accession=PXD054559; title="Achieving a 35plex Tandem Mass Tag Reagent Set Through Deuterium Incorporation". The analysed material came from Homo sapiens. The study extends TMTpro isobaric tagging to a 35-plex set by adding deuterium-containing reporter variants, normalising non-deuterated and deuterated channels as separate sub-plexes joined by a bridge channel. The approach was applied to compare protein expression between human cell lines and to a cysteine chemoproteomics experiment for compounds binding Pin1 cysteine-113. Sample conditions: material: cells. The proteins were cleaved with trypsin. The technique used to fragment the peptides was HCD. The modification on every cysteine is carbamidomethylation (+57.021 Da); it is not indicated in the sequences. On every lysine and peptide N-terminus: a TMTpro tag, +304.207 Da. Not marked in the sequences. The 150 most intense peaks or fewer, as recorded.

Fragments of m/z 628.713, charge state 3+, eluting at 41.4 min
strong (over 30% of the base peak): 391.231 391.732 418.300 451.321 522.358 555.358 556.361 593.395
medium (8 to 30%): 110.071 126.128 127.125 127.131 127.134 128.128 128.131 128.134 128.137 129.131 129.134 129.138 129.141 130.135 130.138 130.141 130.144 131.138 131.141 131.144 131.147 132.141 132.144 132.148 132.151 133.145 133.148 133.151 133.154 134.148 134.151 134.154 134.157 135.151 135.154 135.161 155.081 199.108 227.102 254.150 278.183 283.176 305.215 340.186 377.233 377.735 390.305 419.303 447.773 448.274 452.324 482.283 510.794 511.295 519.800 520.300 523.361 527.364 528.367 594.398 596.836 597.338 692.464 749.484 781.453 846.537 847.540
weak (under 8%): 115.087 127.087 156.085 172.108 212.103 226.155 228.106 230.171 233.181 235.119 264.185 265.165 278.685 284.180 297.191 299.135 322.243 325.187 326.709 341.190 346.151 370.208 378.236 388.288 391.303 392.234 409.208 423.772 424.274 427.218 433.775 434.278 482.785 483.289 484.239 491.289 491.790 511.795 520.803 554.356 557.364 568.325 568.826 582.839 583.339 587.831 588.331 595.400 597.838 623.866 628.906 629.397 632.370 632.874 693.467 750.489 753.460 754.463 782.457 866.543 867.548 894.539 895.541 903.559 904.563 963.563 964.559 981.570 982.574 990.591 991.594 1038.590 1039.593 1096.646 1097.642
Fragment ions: imm. H = 110.071, reporter = 126.128, internal GP-28 = 127.087, reporter = 127.125, reporter = 127.131, reporter = 127.134, reporter = 128.128, reporter = 128.131, reporter = 128.134, reporter = 128.137, reporter = 129.131, reporter = 129.134, reporter = 129.138, reporter = 129.141, reporter = 130.135, reporter = 130.138, reporter = 130.141, reporter = 130.144, reporter = 131.138, reporter = 131.141, reporter = 131.144, reporter = 131.147, reporter = 132.141, reporter = 132.144, reporter = 132.148, reporter = 132.151, reporter = 133.145, reporter = 133.148, reporter = 133.151, reporter = 133.154, reporter = 134.148, reporter = 134.151, reporter = 134.154, reporter = 134.157, reporter = 135.151, reporter = 135.154, reporter = 135.161, internal GP = 155.081, internal GP+i = 156.085, internal PE-28 = 199.108, internal GPG = 212.103, internal PE = 227.102, internal PE+i = 228.106, internal HP = 235.119, internal PGV = 254.150, b(2)(2+) = 278.183, b(2)(2+)+i = 278.685, internal SGPG = 299.135, intact tag = 305.215, internal PGVA = 325.187, b(3)(2+) = 326.709, internal PEL = 340.186, internal PEL+i = 341.190, a(1) = 390.305, b(4)(2+) = 391.231, b(4)(2+)+i = 391.732, b(4)(2+)+2i = 392.234, b(1) = 418.300, b(1)+i = 419.303, y(6)(2+) = 423.772, y(6)(2+)+i = 424.274, internal PELS = 427.218, b(5)(2+) = 447.773, b(5)(2+)+i = 448.274, y(1) = 451.321, y(1)+i = 452.324, b(6)-18(2+) = 482.283, b(6)-18(2+)+i = 482.785, b(6)-18(2+)+2i = 483.289, internal PELSG = 484.239, b(6)(2+) = 491.289, b(7)-18(2+) = 510.794, b(7)-18(2+)+i = 511.295, b(7)-18(2+)+2i = 511.795, b(7)(2+) = 519.800, b(7)(2+)+i = 520.300, b(7)(2+)+2i = 520.803, y(2) = 522.358, y(2)+i = 523.361, a(2) = 527.364, a(2)+i = 528.367, b(2) = 555.358, b(2)+i = 556.361, b(2)+2i = 557.364, b(8)(2+) = 568.325, b(9)-18(2+) = 587.831, y(3) = 593.395, y(3)+i = 594.398, y(3)+2i = 595.400, b(9)(2+) = 596.836, y(4) = 692.464, y(4)+i = 693.467, y(5) = 749.484, y(5)+i = 750.489, a(4) = 753.460, a(4)+i = 754.463, b(4) = 781.453, b(4)+i = 782.457, y(6) = 846.537, y(6)+i = 847.540, a(5) = 866.543, a(5)+i = 867.548, b(5) = 894.539, b(5)+i = 895.541, y(7) = 903.559, y(7)+i = 904.563, b(6)-18 = 963.563, b(6)-18+i = 964.559, b(6) = 981.570, b(6)+i = 982.574, y(8) = 990.591, y(8)+i = 991.594, b(7) = 1038.590, b(7)+i = 1039.593
Possible peptides:
1. LHPELSGPGVAAK (confidence 99%)
PTMs: only the fixed ones; Formula: C73[13C]14H144N18[15N]4O23; Explained intensity: 89%; Bond coverage: 12 of 12; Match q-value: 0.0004; From protein: Zinc finger protein 787 (ZNF787, Q6DD87); Residues: 199-211; Species: Homo sapiens; Neutral mass: 1883.117 Da